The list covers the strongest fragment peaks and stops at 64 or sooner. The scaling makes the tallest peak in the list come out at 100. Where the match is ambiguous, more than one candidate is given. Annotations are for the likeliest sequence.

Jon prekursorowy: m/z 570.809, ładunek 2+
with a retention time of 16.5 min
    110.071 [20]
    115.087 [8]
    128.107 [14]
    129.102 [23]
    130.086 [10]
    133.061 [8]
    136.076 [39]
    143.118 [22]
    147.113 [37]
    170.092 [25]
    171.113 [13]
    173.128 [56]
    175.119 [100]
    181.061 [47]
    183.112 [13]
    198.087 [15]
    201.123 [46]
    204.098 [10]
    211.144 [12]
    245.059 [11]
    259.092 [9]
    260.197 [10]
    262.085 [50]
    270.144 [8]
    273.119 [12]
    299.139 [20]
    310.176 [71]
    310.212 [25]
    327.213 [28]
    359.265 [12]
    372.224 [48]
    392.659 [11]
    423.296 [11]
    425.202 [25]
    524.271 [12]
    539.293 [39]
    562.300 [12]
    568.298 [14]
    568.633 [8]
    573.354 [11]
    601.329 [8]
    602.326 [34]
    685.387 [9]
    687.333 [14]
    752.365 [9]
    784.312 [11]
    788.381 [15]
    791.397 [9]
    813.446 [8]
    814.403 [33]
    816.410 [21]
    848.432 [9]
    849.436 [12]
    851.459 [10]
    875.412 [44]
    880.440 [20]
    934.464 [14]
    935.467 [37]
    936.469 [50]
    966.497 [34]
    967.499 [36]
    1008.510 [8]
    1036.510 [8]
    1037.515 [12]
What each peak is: 175.12 [y1], 602.33 [y5], 814.40 [y7], 171.11 [b2], 327.21 [b3], 539.29 [b5], 966.50 [b9], 273.12 [y2-NH3], 143.12 [a2], 562.30 [p-NH3²⁺], 967.50 [b9 M+1]
Best match: GIRPDQALDR
How sure: almost certain
Modifications: none
Explained intensity: 25%
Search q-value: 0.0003
Source protein: Protein tas (tas, P0A9T4)
Residues: 98-107
Species: Escherichia coli
Residues whose order the peaks leave open: G1-I2, P4-D5, Q6-D9

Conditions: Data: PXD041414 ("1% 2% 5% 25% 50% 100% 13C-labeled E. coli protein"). Species: Escherichia coli. Recorded for this sample: material: cells; medium: M9 minimal medium with glucose; extract: TCA-acetone protein extract, FASP tryptic digest; treatment: 13C-glucose labelling; dose: 5% 13C atom abundance. Peptides were generated by digestion with trypsin. Data were collected with HCD fragmentation on Orbitrap Fusion.